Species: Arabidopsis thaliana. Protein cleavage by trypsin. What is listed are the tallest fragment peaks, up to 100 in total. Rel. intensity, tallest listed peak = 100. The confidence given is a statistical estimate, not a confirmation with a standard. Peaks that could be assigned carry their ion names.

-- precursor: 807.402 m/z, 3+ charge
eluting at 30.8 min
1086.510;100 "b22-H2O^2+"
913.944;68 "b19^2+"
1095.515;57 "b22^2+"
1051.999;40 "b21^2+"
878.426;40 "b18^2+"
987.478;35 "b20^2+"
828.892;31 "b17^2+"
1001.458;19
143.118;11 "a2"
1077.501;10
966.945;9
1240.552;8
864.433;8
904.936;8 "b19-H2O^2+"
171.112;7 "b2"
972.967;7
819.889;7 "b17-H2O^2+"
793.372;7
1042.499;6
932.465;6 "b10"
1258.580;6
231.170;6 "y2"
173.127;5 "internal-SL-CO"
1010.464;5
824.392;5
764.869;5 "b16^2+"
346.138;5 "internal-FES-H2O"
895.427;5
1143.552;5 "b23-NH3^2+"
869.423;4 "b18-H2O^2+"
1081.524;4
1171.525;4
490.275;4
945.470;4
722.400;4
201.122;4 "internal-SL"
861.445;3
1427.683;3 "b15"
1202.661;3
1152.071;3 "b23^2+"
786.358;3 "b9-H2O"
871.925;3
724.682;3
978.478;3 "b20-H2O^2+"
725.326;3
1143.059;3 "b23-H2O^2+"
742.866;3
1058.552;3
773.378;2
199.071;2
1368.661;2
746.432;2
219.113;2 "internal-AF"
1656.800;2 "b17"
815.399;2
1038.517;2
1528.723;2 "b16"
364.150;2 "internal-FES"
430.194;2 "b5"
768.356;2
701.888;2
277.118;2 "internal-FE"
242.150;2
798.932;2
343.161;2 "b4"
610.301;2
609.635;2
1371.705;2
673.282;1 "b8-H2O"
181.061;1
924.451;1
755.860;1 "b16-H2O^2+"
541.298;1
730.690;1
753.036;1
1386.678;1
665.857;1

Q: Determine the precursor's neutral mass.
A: With 1.00728 as the proton mass, (m/z − 1.00728) × 3 = 2419.184 Da.

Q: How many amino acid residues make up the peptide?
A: Peptide length = 24 residues.

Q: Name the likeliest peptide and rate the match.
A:
1. GLGDSSSSLKPSSSHTQVAFESIV, probability 99%

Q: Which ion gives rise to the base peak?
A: At m/z 1086.510 the ion is b22-H2O^2+, which denotes the first 22 residues (GLGDSSSSLKPSSSHTQVAFES), charge 2+ after loss of water.

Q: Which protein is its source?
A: Probable alpha,alpha-trehalose-phosphate synthase [UDP-forming] 8 (TPS8, Q0WUI9), residues 833 to 856.

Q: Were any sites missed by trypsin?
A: There are none.

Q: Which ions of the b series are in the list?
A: b2, b4, b5, b10, b15, b16, b17, b18, b19, b20, b21, b22 and b23.